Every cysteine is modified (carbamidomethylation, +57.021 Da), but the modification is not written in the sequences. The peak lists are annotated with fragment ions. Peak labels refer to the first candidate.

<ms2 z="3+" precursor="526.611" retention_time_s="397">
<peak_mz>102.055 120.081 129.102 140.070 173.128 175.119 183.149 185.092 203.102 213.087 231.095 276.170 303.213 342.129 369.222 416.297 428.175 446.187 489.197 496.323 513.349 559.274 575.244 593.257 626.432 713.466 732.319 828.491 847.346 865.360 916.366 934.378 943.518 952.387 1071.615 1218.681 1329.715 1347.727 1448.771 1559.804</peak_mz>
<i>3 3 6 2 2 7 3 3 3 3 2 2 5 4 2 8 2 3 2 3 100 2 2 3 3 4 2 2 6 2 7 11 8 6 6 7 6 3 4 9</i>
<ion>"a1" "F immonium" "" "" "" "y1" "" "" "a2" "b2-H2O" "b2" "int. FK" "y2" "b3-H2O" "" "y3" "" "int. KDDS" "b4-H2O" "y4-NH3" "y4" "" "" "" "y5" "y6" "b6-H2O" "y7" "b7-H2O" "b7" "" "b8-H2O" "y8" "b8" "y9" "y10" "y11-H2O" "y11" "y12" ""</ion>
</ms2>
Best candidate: ETEFKDDSLPIKR - 99%
Mods: none | Theoretical neutral mass: 1576.8097 Da | Explained intensity: 84% | Bond coverage: 12 of 12 | Precursor neutral mass: 1576.811 Da | Order taken from the database: none

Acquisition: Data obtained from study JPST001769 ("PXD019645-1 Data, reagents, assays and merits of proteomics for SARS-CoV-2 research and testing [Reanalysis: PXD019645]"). Proteins were subjected to digestion with trypsin. Instrument of acquisition: Orbitrap Fusion Lumos.